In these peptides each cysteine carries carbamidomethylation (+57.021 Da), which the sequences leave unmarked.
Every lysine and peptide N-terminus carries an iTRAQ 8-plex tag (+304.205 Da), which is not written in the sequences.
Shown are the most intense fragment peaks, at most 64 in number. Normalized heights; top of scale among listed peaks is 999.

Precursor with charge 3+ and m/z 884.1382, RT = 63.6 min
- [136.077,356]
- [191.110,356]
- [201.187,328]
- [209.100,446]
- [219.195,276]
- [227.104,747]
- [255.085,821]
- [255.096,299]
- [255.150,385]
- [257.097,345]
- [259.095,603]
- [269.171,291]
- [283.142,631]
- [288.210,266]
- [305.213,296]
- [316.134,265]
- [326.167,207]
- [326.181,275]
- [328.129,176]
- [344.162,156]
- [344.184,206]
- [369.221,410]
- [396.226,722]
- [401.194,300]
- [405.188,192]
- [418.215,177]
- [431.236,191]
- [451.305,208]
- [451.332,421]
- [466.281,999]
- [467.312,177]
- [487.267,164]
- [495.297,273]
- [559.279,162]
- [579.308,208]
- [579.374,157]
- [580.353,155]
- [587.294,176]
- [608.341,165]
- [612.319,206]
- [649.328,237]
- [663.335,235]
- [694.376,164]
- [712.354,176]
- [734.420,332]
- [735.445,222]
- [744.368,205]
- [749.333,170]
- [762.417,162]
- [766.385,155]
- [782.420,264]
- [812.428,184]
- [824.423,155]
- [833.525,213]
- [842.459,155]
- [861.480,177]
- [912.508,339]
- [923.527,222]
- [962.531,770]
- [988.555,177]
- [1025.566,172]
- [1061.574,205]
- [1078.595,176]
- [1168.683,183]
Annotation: y3 = 369.221, y4 = 466.281, y6 = 694.376, y8 = 912.508, y9 = 1025.566, b4 = 649.328, b5 = 762.417, b8 = 1061.574, y2-NH3 = 255.150, y7-NH3 = 824.423
Likeliest peptide: TGEGIAEVCLSGFIAFDIPPPR
Conf.: fairly high
PTMs: only the fixed ones
Calculated mass: 2649.3779 Da
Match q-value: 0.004
Measured neutral mass: 2649.393 Da
Order not shown by the fragments: T1-G4, A6-V8, C9-F13, A15-F16, D17-I18, P20-R22

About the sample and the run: Sample from Arachis hypogaea. Recorded for this sample: run type: fraction series; material: shell; extract: high-pH reversed-phase peptide fraction; itraq channels: mixed treatment conditions. The sample was digested using trypsin. The spectra were recorded on TripleTOF 5600.